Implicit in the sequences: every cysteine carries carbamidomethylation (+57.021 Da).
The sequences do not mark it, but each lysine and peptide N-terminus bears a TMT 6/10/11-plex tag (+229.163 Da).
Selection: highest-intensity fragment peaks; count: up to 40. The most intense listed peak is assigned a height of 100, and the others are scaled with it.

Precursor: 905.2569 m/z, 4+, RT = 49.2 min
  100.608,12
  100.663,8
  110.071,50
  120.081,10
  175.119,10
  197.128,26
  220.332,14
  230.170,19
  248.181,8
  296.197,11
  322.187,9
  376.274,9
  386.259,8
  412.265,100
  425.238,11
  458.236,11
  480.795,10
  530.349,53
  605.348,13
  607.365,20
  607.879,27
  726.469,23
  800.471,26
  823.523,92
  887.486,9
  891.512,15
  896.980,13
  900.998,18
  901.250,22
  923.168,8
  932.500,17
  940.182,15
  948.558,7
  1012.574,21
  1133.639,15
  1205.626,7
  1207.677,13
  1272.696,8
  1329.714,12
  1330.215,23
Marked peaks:
ion	m/z
immonium H	110.071
immonium F	120.081
PV internal	197.128
tag ion	230.170
y1	376.274
b2	386.259
y6^2	412.265
y7^2	480.795
y3	530.349
b8^2	607.879
y5	726.469
b6	800.471
y6	823.523
b14^2	891.512
p-NH3^4	900.998
p-NH3^4+i	901.250
b22^3	932.500
y22^3	940.182
b16^2	1012.574
b18^2	1133.639
b20^2	1272.696
b21^2	1329.714
b21^2+i	1330.215
Best candidate: GVVLSDGKPVANADLEIEFMNHPPVPGK
Probability correct: 0.90
Formula: C155[13C]12H268N37[15N]3O46S
Precursor mass error: +2.5 ppm
Matched intensity: 77%
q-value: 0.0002
Protein's organism: Oceanidesulfovibrio marinus
Residues whose order the peaks leave open: G1-V2, V3-D6, G7-K8, P9-D14, L15-E16, I17-E18, F19-M20, P24-V25, P26-G27

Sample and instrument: The sample was obtained from Oceanidesulfovibrio marinus. Experimental condition: run type: fraction series; strain: CS1; material: cells. Enzymatic digestion was performed using trypsin. The fragmentation method was HCD, and the measurements were made on Q Exactive Plus.